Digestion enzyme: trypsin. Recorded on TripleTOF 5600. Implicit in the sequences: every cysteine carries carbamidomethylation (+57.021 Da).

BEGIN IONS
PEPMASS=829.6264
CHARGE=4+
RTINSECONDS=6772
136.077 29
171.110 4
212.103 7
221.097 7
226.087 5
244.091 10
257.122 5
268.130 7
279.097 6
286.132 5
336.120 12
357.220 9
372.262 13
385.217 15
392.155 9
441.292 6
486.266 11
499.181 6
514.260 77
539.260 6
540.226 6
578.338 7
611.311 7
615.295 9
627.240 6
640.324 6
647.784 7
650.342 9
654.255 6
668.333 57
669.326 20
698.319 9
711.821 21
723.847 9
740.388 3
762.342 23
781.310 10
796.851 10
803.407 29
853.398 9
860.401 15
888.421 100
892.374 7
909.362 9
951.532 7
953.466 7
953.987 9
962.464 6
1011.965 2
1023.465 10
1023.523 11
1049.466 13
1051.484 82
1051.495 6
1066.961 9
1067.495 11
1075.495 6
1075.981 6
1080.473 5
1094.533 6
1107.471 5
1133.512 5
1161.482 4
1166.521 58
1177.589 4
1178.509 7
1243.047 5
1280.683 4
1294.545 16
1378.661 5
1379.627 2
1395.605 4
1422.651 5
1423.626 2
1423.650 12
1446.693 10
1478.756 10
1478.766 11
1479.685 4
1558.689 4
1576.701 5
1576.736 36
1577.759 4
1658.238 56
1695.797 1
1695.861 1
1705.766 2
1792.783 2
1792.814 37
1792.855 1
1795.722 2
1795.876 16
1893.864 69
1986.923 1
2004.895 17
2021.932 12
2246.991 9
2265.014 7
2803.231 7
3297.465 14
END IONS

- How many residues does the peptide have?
  The peptide is 29 residues long.

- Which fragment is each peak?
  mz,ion
372.262,y3
539.260,y4
962.464,y8
1049.466,y9
1178.509,y10
1378.661,y12
1479.685,y13
1576.736,y14
1705.766,y15
853.398,y15++
1792.814,y16
1893.864,y17
2021.932,y18
1075.495,y19++
2265.014,y20
1243.047,y22++
385.217,b3
514.260,b4
611.311,b5
668.333,b6
888.421,b8
1051.484,b9
1166.521,b10
1294.545,b11
647.784,b11++
1422.651,b12
711.821,b12++
762.342,b13++
578.338,y5-H3PO4
1161.482,y10-NH3
1280.683,y12-H3PO4
1478.756,y14-H3PO4
1795.876,y17-H3PO4
2004.895,y18-NH3
1066.961,y19-NH3++
2246.991,y20-H2O
796.851,b14-H2O++
1423.626,b26-H3PO4++
1576.701,b28-NH3++
357.220,a3
486.266,a4
1658.238,precursor++
244.091,internal DQ
257.122,internal QQ
279.097,internal YD
336.120,internal GYD
499.181,internal YGYD
615.295,internal PTSLES
136.077,immonium Y

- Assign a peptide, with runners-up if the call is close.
  RVEEPGYGYDQQTSEPTSLESGTQHS(+79.97)PKK
Conf.: near certain
Also possible: none close

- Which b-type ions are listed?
  b3, b4, b5, b6, b8, b9, b10, b11, b12 and b13.

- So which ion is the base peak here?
  It is b8 at m/z 888.421: the first 8 residues (RVEEPGYG), charge 1+.